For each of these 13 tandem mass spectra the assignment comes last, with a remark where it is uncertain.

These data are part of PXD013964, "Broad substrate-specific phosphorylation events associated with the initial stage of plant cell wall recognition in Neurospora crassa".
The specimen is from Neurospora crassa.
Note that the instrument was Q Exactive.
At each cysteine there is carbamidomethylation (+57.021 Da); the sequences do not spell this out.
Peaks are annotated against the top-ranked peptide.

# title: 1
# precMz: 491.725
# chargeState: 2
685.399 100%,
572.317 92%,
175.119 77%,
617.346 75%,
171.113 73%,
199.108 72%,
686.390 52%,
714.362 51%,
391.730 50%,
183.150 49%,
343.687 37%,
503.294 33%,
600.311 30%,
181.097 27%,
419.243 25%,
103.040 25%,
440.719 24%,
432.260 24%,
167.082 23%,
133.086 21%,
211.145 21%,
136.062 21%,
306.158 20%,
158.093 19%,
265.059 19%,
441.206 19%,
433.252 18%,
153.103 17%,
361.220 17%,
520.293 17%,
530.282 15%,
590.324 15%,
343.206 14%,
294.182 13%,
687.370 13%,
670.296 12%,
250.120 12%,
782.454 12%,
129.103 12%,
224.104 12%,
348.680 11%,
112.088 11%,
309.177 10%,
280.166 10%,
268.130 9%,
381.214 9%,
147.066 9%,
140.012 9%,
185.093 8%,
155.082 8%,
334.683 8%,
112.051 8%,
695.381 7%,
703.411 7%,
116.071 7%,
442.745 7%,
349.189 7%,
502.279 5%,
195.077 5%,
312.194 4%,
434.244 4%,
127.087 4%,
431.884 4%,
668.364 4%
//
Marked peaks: R-NH3 immonium 112.088 | y1-NH3 158.093 | a2 171.113 | y1 175.119 | b2-H2O 181.097 | b2 199.108 | b3-H3PO4 268.130 | internal PTL-H2O 294.182 | y2 306.158 | y5++ 309.177 | internal PTL 312.194 | y6-H3PO4++ 343.687 | y3 419.243 | y7++ 441.206 | y4-H2O 502.279 | y4 520.293 | y5 617.346
Assignment: TPS(ph)PTLMR
Est. probability: 99%
Backbone bonds with an ion: 7 of 7
Residues whose order the peaks leave open: none

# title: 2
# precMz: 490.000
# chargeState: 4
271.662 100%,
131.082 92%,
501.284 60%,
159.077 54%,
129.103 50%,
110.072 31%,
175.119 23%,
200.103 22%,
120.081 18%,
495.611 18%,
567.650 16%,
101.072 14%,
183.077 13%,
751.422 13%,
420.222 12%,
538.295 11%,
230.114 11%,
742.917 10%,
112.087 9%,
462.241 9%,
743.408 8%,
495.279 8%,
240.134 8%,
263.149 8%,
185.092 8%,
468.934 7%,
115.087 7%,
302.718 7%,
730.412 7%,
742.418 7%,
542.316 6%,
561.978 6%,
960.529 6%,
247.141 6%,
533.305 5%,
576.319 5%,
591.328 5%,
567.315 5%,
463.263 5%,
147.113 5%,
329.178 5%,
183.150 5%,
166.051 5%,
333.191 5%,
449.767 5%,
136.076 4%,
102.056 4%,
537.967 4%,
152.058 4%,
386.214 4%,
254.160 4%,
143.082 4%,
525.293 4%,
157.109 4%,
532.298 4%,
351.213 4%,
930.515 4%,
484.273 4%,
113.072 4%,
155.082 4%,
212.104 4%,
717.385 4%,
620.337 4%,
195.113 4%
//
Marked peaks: Q immonium 101.072 | R-NH3 immonium 112.087 | internal AA-CO 115.087 | a2 131.082 | internal AA 143.082 | y1-H2O 157.109 | b2 159.077 | y1 175.119 | internal PS 185.092 | internal PP 195.113 | internal AQ 200.103 | b3-H2O 212.104 | b3 230.114 | y2-H2O 254.160 | y4-NH3++ 263.149 | y4++ 271.662 | y5++ 329.178 | internal PPR 351.213 | y7++ 449.767 | y8-H3PO4++ 484.273 | y4-NH3 525.293 | y4 542.316 | y10-H3PO4++ 576.319 | y13-H3PO4++ 751.422
Assignment: SAAQPPRPSS(ph)KLDNRPR
Est. probability: 80%
Next best: SAAQPPRPS(ph)SKLDNRPR (prob. 20%)
The doubt is over which residue is modified.

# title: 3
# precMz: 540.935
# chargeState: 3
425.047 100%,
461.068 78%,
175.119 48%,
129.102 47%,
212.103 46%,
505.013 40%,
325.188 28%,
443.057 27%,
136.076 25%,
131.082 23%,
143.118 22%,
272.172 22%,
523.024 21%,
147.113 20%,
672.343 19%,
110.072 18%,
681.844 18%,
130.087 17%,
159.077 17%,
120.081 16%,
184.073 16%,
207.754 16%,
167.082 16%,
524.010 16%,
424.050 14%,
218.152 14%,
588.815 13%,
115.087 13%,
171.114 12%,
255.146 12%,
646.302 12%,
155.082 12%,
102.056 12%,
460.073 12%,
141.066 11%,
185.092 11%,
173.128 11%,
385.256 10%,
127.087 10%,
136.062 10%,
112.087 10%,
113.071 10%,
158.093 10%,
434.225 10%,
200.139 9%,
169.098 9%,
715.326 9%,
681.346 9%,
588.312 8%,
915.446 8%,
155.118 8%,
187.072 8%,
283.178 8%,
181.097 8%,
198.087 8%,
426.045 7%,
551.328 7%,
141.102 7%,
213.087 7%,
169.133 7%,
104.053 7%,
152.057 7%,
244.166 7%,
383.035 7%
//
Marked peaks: no ion series assigned
Assignment: no peptide assigned

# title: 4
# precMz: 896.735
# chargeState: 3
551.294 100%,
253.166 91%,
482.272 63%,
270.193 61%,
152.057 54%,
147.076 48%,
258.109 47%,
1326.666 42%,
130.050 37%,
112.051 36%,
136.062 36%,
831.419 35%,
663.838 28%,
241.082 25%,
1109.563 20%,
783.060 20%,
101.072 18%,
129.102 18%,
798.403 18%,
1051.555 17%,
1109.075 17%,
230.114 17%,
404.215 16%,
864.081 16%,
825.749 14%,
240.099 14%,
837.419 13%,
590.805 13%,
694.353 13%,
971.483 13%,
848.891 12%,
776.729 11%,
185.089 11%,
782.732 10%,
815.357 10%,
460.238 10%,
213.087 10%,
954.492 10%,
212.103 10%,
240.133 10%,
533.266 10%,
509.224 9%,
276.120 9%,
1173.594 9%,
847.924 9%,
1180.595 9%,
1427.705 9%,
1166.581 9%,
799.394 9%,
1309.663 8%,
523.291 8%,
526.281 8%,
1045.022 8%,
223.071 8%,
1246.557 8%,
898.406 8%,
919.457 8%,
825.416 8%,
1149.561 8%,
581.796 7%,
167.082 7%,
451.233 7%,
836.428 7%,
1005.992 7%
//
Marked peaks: Q immonium 101.072 | y1-NH3 130.050 | y1 147.076 | internal PS-H2O 167.082 | internal PS 185.089 | internal TQ-H2O 212.103 | internal PD 213.087 | internal TQ 230.114 | b2-NH3 253.166 | y2-H2O 258.109 | b2 270.193 | y2 276.120 | y3 404.215 | b4 482.272 | b9-H2O++ 509.224 | b5-H3PO4 551.294 | y12-H3PO4++ 663.838 | y7-H3PO4 798.403 | y7-H3PO4 M+1 799.394 | b8-H3PO4 836.428 | b16-H3PO4++ 847.924 | parent-H3PO4+++ 864.081 | y8-H3PO4 954.492 | y18-H3PO4++ 971.483 | b11-H3PO4 1166.581 | b11-H2O 1246.557 | y12-H3PO4 1326.666 | y13-H3PO4 1427.705
Assignment: IRPDS(ph)PSTTQTPSSTRPVS(ph)EKEQ
Est. probability: 85%
Backbone bonds with an ion: 5 of 22
Residues whose order the peaks leave open: I1-R2, P3-D4, S5-E20

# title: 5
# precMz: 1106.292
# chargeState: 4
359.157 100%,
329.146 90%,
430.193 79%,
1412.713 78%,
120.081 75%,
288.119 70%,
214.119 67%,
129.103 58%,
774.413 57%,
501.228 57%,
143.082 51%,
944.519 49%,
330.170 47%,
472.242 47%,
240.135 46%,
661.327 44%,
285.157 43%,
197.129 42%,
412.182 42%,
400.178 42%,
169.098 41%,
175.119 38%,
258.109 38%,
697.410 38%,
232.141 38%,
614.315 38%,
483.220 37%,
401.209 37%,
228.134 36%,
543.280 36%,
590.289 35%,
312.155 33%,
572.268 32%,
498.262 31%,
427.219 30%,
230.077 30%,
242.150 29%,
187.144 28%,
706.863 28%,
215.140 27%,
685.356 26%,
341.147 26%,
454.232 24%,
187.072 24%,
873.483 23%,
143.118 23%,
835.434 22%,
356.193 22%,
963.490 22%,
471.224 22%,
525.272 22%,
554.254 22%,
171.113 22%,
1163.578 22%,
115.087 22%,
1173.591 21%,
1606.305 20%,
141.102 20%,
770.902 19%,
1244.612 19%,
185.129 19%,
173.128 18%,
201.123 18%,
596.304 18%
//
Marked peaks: no ion series assigned
Assignment: unidentified

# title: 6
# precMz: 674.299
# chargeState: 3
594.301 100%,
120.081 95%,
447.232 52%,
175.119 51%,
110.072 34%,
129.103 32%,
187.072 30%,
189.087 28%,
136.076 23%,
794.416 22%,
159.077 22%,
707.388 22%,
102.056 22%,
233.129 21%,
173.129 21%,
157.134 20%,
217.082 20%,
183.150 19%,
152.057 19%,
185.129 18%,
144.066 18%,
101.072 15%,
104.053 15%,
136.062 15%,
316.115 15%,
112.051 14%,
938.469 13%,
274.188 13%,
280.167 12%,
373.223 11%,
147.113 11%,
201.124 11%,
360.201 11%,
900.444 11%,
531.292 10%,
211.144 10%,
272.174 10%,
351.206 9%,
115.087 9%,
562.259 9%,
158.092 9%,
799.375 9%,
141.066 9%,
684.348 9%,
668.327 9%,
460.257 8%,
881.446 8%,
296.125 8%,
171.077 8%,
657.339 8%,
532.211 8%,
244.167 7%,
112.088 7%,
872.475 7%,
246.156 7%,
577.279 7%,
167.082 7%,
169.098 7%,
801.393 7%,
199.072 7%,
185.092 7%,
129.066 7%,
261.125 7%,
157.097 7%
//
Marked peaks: E immonium 102.056 | R-NH3 immonium 112.088 | F immonium 120.081 | internal TG-H2O 141.066 | y1-NH3 158.092 | internal TG 159.077 | internal SL-CO 173.129 | y1 175.119 | internal PL-CO 183.150 | a2 189.087 | b2-H2O 199.072 | internal SL 201.124 | internal PL 211.144 | b2 217.082 | y2 246.156 | b3-H2O 296.125 | y3 360.201 | y4 447.232 | y5-NH3 577.279 | y5 594.301 | b7-H3PO4 668.327 | y6 707.388 | y7 794.416 | y8 881.446 | y9 938.469
Assignment: DTPLS(ph)ATSETGSSLFSNAR
Est. probability: 30%
Next best: DTPLSATS(ph)ETGSSLFSNAR (prob. 25%); DTPLSAT(ph)SETGSSLFSNAR (prob. 20%); DTPLSATSET(ph)GSSLFSNAR (prob. 10%)
The doubt is over which residue is modified.

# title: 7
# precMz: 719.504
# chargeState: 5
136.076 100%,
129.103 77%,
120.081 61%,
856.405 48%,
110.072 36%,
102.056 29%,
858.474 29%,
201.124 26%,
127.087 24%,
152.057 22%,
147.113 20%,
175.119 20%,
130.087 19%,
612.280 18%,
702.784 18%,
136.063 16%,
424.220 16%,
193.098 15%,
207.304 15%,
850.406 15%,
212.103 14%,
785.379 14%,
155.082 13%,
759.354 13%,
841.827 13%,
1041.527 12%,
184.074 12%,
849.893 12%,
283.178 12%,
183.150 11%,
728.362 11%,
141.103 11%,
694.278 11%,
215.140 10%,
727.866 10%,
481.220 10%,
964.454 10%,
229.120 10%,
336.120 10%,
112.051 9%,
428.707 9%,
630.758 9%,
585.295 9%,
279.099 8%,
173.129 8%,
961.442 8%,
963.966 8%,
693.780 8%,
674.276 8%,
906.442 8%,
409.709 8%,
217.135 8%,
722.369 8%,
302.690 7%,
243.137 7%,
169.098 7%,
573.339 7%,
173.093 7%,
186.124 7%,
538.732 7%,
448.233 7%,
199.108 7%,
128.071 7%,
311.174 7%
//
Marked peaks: no ion series assigned
Assignment: unassigned

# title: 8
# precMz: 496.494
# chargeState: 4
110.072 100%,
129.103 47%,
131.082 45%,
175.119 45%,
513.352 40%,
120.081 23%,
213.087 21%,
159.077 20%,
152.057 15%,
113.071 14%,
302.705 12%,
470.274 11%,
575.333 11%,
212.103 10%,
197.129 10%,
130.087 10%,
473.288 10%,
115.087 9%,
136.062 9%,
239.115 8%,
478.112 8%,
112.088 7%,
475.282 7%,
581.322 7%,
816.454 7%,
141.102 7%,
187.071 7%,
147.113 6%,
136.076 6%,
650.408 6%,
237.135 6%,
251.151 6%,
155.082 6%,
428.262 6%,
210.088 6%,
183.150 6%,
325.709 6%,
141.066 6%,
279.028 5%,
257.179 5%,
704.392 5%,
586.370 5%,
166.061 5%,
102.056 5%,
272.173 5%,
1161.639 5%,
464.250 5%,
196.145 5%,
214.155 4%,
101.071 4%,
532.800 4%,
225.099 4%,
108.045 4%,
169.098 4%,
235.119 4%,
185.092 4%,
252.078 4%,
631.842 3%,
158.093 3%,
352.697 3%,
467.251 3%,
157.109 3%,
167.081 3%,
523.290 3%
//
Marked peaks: no ion series assigned
Assignment: not identified

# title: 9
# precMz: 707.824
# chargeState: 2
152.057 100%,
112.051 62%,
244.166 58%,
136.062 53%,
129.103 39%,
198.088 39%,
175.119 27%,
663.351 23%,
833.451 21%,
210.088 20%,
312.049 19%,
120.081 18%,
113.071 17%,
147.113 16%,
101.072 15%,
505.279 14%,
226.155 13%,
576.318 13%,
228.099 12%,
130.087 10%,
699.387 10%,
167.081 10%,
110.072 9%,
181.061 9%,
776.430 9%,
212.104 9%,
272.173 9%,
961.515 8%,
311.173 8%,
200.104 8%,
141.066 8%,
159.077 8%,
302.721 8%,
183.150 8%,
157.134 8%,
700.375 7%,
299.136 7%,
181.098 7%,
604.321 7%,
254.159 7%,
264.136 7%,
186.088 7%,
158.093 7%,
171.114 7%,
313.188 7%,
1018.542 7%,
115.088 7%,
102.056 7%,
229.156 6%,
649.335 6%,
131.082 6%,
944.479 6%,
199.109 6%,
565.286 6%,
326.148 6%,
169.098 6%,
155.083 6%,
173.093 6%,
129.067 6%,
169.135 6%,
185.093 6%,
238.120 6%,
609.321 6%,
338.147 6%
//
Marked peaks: Q immonium 101.072 | F immonium 120.081 | y1-H2O 129.103 | y1-NH3 130.087 | a2 131.082 | b2-H2O 141.066 | y1 147.113 | b2 159.077 | internal AGG 186.088 | y2-H2O 226.155 | b3-H3PO4 228.099 | y2 244.166 | b4-H3PO4 299.136 | y5 505.279 | y6 576.318 | y7 663.351 | y8 776.430 | y9 833.451 | y10-NH3 944.479 | y10 961.515 | y11 1018.542
Assignment: ASS(ph)AGQGLSAGGFPK
Est. probability: 80%
Next best: AS(ph)SAGQGLSAGGFPK (prob. 15%)
The doubt is over which residue is modified.

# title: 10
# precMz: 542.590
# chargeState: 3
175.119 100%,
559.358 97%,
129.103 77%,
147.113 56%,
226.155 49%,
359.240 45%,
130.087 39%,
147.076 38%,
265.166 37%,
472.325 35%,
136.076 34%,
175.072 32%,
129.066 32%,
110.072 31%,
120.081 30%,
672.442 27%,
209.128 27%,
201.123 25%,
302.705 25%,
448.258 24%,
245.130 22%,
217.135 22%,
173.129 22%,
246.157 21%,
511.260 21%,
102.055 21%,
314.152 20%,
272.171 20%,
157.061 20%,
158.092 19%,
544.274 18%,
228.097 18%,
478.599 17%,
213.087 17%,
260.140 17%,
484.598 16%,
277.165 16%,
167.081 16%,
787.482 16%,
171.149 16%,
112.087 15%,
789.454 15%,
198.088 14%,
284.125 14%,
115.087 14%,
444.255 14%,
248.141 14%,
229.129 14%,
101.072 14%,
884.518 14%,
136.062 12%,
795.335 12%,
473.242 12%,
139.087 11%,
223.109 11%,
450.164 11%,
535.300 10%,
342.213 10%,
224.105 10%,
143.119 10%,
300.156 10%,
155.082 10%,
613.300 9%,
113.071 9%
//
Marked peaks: Q immonium 101.072 | R-NH3 immonium 112.087 | a2 147.076 | b2-H2O 157.061 | y1-NH3 158.092 | b2 175.072 | y1 175.119 | b3-H2O 228.097 | y2-NH3 229.129 | y2 246.157 | y3-NH3 342.213 | y3 359.240 | y4 472.325 | y5 559.358 | y6 672.442 | y8 884.518
Assignment: SSAGSQS(ph)GPDISLLAR
Est. probability: 50%
Next best: SSAGS(ph)QSGPDISLLAR (prob. 35%); SS(ph)AGSQSGPDISLLAR (prob. 10%); S(ph)SAGSQSGPDISLLAR (prob. 5%)
The doubt is over which residue is modified.

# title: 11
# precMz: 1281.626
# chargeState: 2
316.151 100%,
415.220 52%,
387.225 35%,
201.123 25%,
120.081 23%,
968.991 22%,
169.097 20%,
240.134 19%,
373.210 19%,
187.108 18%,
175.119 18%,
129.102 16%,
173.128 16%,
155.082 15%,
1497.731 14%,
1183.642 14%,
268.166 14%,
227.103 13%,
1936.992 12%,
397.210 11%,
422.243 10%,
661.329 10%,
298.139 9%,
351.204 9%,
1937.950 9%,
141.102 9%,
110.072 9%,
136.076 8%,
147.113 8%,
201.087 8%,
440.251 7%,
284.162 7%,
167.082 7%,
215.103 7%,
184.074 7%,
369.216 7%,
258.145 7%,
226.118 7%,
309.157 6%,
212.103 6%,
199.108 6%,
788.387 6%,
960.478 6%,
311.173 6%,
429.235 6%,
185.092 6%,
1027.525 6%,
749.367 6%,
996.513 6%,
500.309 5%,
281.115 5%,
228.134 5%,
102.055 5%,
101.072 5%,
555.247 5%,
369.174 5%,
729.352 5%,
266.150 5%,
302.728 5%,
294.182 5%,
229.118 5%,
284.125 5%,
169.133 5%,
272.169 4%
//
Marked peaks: no ion series assigned
Assignment: none found

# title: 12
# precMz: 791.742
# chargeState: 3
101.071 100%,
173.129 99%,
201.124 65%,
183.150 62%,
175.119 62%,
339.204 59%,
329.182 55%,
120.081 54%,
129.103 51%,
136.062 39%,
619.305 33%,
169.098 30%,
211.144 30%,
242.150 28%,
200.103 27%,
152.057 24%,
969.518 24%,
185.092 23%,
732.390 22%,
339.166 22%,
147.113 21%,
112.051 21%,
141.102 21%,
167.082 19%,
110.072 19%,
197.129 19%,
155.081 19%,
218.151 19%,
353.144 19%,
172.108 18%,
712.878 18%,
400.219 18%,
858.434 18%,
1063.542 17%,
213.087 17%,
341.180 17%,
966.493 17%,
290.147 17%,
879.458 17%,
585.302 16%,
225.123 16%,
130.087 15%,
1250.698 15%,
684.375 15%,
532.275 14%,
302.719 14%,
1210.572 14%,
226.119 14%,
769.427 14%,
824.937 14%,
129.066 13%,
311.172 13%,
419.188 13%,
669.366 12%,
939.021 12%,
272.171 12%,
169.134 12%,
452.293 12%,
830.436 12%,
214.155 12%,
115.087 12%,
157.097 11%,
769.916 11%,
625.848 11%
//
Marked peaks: Q immonium 101.071 | y1-H2O 129.103 | y1-NH3 130.087 | y1 147.113 | a2 173.129 | b2 201.124 | y2 218.151 | b3-H2O 311.172 | b3 329.182 | internal PIQ 339.204 | b4 400.219 | internal PIQL 452.293 | y6-H3PO4 532.275 | y7-H3PO4 619.305 | y13-H3PO4++ 625.848 | y14-H3PO4++ 669.366 | y15-H3PO4++ 712.878 | y16-H3PO4++ 769.427 | y16-H3PO4++ M+1 769.916 | y10-H3PO4 969.518 | y13-H3PO4 1250.698
Assignment: SLQAPIQLSSPAIPRPSSS(ph)SAAK
Est. probability: 35%
Next best: SLQAPIQLSSPAIPRPSSSS(ph)AAK (prob. 30%); SLQAPIQLSSPAIPRPSS(ph)SSAAK (prob. 30%); SLQAPIQLSSPAIPRPS(ph)SSSAAK (prob. 5%)
The doubt is over which residue is modified.

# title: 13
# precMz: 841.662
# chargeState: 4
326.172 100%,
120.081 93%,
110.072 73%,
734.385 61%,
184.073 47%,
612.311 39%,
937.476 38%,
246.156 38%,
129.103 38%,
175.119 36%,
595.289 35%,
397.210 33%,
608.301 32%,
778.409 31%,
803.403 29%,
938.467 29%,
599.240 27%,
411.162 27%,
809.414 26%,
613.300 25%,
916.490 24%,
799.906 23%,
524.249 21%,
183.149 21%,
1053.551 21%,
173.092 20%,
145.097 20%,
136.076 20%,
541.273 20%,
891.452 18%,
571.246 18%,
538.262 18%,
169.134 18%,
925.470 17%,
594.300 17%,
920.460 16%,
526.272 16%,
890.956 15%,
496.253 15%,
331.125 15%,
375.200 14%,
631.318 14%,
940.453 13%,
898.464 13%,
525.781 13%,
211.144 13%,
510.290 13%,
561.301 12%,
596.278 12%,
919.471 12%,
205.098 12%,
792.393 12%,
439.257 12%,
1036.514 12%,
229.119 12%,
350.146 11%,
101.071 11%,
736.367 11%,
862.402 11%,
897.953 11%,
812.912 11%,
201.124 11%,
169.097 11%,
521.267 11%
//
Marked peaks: no ion series assigned
Assignment: no reliable match